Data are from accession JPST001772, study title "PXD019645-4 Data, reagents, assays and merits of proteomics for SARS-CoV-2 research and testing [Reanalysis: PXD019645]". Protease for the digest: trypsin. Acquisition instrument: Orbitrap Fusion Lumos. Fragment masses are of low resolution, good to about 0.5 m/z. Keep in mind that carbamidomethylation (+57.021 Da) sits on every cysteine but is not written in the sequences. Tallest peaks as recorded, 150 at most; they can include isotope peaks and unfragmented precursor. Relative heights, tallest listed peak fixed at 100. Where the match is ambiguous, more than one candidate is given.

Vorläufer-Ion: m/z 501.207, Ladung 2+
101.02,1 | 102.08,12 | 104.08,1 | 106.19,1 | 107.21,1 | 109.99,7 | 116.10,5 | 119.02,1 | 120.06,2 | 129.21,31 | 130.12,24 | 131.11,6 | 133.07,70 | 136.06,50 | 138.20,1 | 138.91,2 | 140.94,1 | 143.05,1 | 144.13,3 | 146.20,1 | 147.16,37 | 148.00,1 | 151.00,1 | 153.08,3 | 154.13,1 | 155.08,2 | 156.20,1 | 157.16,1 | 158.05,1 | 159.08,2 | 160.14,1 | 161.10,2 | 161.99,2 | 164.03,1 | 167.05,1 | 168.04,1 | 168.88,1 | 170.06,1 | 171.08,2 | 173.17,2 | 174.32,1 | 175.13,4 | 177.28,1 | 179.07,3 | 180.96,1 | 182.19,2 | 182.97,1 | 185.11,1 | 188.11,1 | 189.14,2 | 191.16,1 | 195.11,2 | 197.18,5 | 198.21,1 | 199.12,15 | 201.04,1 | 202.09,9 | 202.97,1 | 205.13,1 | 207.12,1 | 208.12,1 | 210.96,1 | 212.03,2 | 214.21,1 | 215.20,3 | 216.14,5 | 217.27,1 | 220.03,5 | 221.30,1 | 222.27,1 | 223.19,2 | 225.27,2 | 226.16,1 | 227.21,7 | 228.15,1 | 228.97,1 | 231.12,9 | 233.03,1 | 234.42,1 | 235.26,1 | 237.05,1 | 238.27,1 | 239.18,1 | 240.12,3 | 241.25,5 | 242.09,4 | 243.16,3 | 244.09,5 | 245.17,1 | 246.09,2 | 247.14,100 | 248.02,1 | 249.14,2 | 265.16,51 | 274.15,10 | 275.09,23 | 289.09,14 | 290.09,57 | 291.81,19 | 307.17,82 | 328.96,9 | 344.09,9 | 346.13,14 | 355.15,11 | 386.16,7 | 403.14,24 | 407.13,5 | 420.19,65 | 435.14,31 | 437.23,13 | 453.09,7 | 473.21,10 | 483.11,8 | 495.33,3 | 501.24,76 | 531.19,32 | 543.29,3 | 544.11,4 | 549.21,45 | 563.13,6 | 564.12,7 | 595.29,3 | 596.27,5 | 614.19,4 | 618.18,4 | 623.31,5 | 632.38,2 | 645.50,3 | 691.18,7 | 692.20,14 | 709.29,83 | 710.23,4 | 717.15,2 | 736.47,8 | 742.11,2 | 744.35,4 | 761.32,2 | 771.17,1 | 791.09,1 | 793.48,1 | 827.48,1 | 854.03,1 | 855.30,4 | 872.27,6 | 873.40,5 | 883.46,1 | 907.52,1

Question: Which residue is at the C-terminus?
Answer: Lysine, K.

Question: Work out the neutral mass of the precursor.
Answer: The value is 1000.399 Da, the product of (m/z − 1.00728) and 2.

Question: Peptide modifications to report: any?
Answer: Modifications to report: none.

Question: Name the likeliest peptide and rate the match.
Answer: EYCELCK (99%)

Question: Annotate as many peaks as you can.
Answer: a1 at 102.08, immonium Y at 136.06, y1 at 147.16, a2 at 265.16, b2-H2O at 275.09, y2-H2O at 289.09, y2-NH3 at 290.09, y2 at 307.17, y5-H2O 2+ at 346.13, y5 2+ at 355.15, y3-NH3 at 403.14, y3 at 420.19, b3-H2O at 435.14, b3 at 453.09, y4 at 549.21, b4-H2O at 564.12, y5-NH3 at 692.20, y5 at 709.29, y5 isotope at 710.23, y6 at 872.27

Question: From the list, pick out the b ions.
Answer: b3.

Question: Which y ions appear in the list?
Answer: y1, y2, y3, y4, y5 and y6.